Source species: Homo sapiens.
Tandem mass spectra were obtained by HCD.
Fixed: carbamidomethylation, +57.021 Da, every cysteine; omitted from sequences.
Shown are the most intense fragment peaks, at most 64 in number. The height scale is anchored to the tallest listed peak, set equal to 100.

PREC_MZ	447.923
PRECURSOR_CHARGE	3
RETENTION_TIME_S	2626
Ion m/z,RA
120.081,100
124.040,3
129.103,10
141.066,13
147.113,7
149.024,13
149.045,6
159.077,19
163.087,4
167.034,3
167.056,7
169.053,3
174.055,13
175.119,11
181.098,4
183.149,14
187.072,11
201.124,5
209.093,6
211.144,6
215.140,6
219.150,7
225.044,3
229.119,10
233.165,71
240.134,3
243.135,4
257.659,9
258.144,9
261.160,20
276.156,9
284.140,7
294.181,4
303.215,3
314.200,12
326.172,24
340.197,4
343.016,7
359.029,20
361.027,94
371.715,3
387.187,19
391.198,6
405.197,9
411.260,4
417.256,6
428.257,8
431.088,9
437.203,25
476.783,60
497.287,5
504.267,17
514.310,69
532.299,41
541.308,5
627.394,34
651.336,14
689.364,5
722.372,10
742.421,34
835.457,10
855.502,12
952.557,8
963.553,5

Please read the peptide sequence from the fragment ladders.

Given a precursor m/z of 447.923 and a charge of 3+, the neutral mass equals 1340.747 Da.

The y series is read from the C-terminus and starts from water plus a proton (19.018):
y1 175.119: +156.101 = R
y2 303.215: +128.096 = K
y3 417.256: +114.041 = N
y4 514.310: +97.054 = P
y5 627.394: +113.084 = L/I
y6 742.421: +115.027 = D
y7 855.502: +113.081 = L/I
y8 952.557: +97.055 = P
MH+ minus the last y ion: 389.20 = a gap that this step does not resolve

These steps get as far as [389.20 Da]PLDLPNKR, leaving the gaps open. Leu and Ile weigh the same, so both are written L.

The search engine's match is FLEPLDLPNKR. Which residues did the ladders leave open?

Gap 389.20 -> FLE (389.195)
Total: 1340.745 Da calculated, 1340.747 Da from the precursor.

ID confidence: high
Identified fragments:
mz,ion
120.081,immonium F
175.119,y1
183.149,internal-PL-CO
201.124,internal-LD-CO
211.144,internal-PL
215.140,internal-LE-CO
229.119,internal-LD
233.165,a2
243.135,internal-LE
257.659,y4²⁺
261.160,b2
303.215,y2
314.200,y5²⁺
326.172,internal-PLD
340.197,internal-PNK
371.715,y6²⁺
417.256,y3
428.257,y7²⁺
476.783,y8²⁺
497.287,y4-NH3
514.310,y4
532.299,y9-H2O²⁺
541.308,y9²⁺
627.394,y5
742.421,y6
855.502,y7
952.557,y8